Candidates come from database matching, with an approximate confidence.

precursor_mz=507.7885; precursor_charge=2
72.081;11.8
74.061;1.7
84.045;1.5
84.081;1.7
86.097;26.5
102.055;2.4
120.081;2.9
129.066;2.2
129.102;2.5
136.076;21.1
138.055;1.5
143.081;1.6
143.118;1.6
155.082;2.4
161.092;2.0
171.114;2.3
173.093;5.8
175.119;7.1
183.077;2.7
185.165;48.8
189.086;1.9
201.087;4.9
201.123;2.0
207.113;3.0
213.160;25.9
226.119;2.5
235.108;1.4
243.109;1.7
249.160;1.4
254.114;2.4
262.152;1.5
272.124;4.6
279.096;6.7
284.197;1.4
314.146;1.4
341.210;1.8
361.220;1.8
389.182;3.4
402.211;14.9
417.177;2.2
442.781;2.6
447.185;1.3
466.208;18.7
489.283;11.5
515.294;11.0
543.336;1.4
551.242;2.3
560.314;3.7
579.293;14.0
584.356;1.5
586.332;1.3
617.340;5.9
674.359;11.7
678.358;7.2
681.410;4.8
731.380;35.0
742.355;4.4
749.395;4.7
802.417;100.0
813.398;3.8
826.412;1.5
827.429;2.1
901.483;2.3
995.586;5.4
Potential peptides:
#1 LVAGGGAGAVSR (confident)
Chemical formula: C42H75N15O14
Monoisotopic mass: 1013.5618 Da
Precursor mass error: +0.6 ppm
Intensity explained: 61%
Source protein: Mitochondrial adenyl nucleotide antiporter SLC25A25 (SLC25A25, Q6KCM7)
Neutral mass: 1013.562 Da
Identified fragments:
m/z 72.081: V immonium
m/z 86.097: L/I immonium
m/z 129.066: int. AG
m/z 143.118: int. VA-CO
m/z 171.114: int. VA
m/z 175.119: y1
m/z 185.165: a2
m/z 213.160: b2
m/z 243.109: int. AGGG
m/z 262.152: y2
m/z 284.197: b3
m/z 361.220: y3
m/z 489.283: y5
m/z 560.314: y6
m/z 617.340: y7
m/z 674.359: y8
m/z 731.380: y9
m/z 802.417: y10
m/z 901.483: y11

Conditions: Source species: Homo sapiens. Sample details: extract: MHC class I immunoprecipitated peptides. The peptides under study were measured in the absence of a protease digestion step. Instrument = orbitrap.